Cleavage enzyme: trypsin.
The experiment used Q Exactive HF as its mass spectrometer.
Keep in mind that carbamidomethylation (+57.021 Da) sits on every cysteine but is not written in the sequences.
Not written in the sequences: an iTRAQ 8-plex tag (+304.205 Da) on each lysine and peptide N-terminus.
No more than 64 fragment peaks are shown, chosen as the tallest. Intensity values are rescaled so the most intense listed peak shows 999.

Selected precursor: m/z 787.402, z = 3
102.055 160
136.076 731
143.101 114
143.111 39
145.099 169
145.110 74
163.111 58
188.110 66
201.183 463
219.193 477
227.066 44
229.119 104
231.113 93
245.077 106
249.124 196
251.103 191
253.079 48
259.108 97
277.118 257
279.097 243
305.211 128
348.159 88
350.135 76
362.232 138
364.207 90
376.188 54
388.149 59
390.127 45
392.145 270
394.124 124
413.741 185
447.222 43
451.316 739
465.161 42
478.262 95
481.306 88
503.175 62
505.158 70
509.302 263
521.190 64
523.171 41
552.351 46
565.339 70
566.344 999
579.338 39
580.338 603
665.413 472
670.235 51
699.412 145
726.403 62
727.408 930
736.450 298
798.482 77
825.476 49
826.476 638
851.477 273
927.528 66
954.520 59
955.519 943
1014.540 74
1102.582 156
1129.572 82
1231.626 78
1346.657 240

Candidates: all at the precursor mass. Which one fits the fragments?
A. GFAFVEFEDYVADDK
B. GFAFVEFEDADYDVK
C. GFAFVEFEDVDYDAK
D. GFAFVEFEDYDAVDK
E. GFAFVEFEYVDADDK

GFAFVEFEDYDAVDK (D). Matched b and y ions: 14 for A, 13 for B, 12 for C, 16 for D and 11 for E.

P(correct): 0.99
Fragment ions: imm(E) at 102.055 | imm(Y) at 136.076 | ED-H2O internal at 227.066 | VE internal at 229.119 | ED internal at 245.077 | EF-CO internal at 249.124 | DY-CO internal at 251.103 | EF-H2O internal at 259.108 | EF internal at 277.118 | DY internal at 279.097 | cleaved tag at 305.211 | YDA internal at 350.135 | b1 at 362.232 | FVE internal at 376.188 | FED internal at 392.145 | DYD internal at 394.124 | AFVE internal at 447.222 | y1 at 451.316 | DYDA internal at 465.161 | a2 at 481.306 | b2 at 509.302 | EFED internal at 521.190 | y2 at 566.344 | b3 at 580.338 | y3 at 665.413 | a4 at 699.412 | b4 at 727.408 | y4 at 736.450 | a5 at 798.482 | b5 at 826.476 | y5 at 851.477 | a6 at 927.528 | b6 at 955.519 | y6 at 1014.540 | b7 at 1102.582 | y7 at 1129.572 | b8 at 1231.626 | b9 at 1346.657